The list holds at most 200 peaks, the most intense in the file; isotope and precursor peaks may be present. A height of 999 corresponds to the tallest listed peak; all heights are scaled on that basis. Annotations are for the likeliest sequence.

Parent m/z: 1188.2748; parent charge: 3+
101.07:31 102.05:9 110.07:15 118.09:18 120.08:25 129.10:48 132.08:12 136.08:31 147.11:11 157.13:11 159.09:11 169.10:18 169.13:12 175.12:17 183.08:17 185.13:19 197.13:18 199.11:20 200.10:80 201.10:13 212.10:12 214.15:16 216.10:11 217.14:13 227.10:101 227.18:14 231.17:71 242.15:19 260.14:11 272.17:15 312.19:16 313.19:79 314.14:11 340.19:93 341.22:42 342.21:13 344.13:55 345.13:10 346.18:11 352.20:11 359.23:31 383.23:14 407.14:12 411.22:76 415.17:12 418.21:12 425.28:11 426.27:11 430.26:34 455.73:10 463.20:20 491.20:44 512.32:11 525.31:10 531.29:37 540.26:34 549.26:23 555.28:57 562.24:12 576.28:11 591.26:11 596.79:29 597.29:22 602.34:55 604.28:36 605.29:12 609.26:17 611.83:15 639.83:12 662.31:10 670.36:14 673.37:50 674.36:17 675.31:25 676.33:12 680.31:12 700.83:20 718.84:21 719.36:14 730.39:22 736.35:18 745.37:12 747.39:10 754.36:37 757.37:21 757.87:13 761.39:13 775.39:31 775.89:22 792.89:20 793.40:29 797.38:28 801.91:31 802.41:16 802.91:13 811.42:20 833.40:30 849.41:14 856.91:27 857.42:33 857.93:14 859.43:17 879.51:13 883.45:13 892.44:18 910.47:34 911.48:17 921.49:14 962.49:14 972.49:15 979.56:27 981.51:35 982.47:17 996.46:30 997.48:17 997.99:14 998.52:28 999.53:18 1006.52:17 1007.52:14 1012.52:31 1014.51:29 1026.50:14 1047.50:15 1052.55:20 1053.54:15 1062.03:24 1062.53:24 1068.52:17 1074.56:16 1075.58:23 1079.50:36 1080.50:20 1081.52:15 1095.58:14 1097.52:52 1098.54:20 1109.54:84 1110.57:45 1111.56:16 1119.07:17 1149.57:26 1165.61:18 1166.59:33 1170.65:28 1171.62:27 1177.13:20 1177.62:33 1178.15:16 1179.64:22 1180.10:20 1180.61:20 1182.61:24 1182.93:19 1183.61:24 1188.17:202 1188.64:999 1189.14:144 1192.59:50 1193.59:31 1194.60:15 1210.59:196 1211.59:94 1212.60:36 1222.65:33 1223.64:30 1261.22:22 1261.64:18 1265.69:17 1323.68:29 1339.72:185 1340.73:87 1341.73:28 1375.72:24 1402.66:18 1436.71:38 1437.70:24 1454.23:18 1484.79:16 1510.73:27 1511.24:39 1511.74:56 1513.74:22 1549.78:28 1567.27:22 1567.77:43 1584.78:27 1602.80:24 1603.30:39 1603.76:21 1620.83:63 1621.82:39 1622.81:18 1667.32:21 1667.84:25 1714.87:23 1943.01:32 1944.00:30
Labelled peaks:
118.09: y1+ +V
231.17: y2+ +L
359.23: y3+ +Q
430.26: y4+ +A
1339.72: y12+
670.36: y12++
1714.87: y15+ +DFL
1943.01: y17+ +PM
418.21: b4+
531.29: b5+ +L
602.34: b6+ +A
673.37: b7+ +A
730.39: b8+ +G
833.40: b9+ +C
996.46: b10+ +Y
1097.52: b11+ +T
549.26: b11++
1210.59: b12+ +L
1436.71: b14+ +PE
718.84: b14++
1549.78: b15+ +I
775.39: b15++
1620.83: b16+ +A
859.43: b17++ +P
982.47: b19++ +MD
1510.73: b28++
1567.27: b29++ +I
1602.80: b30++ +A
341.22: y3-H2O+
342.21: y3-NH3+
998.52: y18-H2O++
1079.50: b11-H2O+
540.26: b11-H2O++
1192.59: b12-H2O+
596.79: b12-H2O++
1603.76: b16-NH3+
801.91: b16-H2O++
1047.50: b20-NH3++
1182.61: precursor-NH3+++
157.13: int LA-CO
169.10: int AP
185.13: int LA
199.11: int PE-CO
200.10: int AQ
214.15: int QL-CO
227.10: int PE
227.18: int LI
242.15: int QL
312.19: int TLP
313.19: int IAQ
340.19: int LPE
344.13: int PMD
411.22: int PEIA
415.17: int APMD
426.27: int LIAQ
491.20: int PMDF
604.28: int PMDFL
101.07: Imm-Q
102.05: Imm-E
120.08: Imm-F
136.08: Imm-Y
201.10: int AQ M+1
345.13: int PMD M+1
597.29: b12-H2O++ M+1
775.89: b15++ M+1
802.41: b16-H2O++ M+1
802.91: b16-H2O++ M+2
1080.50: b11-H2O+ M+1
1193.59: b12-H2O+ M+1
1194.60: b12-H2O+ M+2
1211.59: b12+ M+1
1212.60: b12+ M+2
1340.73: y12+ M+1
1341.73: y12+ M+2
1511.24: b28++ M+1
1511.74: b28++ M+2
1567.77: b29++ M+1
1603.30: b30++ M+1
1621.82: b16+ M+1
1944.00: y17+ M+1
Call: ASMKLAAGCYTLPEIAPMDFLPGDREELIAQLV (0.99)
Mods: none | Calculated mass: 3561.7921 Da | Species: Akkermansia muciniphila

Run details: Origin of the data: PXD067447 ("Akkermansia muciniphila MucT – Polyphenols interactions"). The sample was sourced from Akkermansia muciniphila ATCC BAA-835. Recorded for this sample: strain: MucT (ATCC BAA-835); material: cells; medium: basal medium; treatment: vehicle control; time: 12 h. Protease used: trypsin. Instrument and fragmentation method: Orbitrap Exploris 480, HCD.